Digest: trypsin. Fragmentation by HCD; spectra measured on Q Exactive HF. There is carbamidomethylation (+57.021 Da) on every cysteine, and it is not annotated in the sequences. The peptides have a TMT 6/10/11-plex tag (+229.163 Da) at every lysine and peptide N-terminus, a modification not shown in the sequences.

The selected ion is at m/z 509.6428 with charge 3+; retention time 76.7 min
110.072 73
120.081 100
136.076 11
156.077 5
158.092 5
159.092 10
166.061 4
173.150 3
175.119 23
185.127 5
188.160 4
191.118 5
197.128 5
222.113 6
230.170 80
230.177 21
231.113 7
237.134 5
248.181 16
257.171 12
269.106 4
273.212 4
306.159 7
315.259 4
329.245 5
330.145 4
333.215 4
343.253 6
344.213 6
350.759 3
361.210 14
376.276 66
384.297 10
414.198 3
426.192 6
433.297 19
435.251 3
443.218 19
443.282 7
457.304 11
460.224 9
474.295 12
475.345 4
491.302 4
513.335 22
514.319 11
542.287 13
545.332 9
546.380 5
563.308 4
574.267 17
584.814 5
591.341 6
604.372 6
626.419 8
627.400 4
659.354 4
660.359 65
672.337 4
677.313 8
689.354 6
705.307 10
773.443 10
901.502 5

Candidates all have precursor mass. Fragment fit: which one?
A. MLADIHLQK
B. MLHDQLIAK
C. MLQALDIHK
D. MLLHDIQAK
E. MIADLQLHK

Option E.

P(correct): 0.99
Fragment assignments:
mz,ion
110.072,imm. H
230.170,whole tag
257.171,y2++
333.215,a1
361.210,b1
376.276,y1
474.295,b2
513.335,y2
545.332,b3
626.419,y3
660.359,b4
773.443,b5
901.502,b6